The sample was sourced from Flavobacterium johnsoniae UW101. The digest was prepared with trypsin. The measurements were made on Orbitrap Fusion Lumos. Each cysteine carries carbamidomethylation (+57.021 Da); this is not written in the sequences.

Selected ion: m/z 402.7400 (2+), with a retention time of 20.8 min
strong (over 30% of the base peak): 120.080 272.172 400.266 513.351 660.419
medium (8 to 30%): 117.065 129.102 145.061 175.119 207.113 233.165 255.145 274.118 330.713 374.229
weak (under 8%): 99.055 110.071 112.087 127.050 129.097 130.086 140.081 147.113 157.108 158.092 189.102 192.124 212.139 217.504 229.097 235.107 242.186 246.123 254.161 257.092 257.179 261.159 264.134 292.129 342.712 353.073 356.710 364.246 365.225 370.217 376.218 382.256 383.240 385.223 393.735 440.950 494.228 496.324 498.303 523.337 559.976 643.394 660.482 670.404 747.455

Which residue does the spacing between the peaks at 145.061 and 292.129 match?
Observed difference: 147.068. Matching residue: phenylalanine (F). Residue mass: 147.068.

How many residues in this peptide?
It contains 7 residues.

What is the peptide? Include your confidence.
GSFLKPR
Estimated probability: 0.99

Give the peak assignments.
112.087 -> imm R-17, 117.065 -> a2, 120.080 -> imm F, 127.050 -> b2-18, 145.061 -> b2, 157.108 -> y1-18, 158.092 -> y1-17, 175.119 -> y1, 207.113 -> SF-28 internal, 233.165 -> FL-28 internal, 235.107 -> SF internal, 242.186 -> LK internal, 254.161 -> y2-18, 255.145 -> y2-17, 257.179 -> y4(2+), 261.159 -> FL internal, 264.134 -> a3, 272.172 -> y2, 274.118 -> b3-18, 292.129 -> b3, 330.713 -> y5(2+), 365.225 -> y6-18(2+), 374.229 -> y6(2+), 382.256 -> y3-18, 383.240 -> y3-17, 393.735 -> prec-18(2+), 400.266 -> y3, 496.324 -> y4-17, 513.351 -> y4, 643.394 -> y5-17, 660.419 -> y5, 747.455 -> y6

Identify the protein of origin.
Oxidoreductase domain protein (Fjoh_1166, A5FKS2), residues 244 to 250.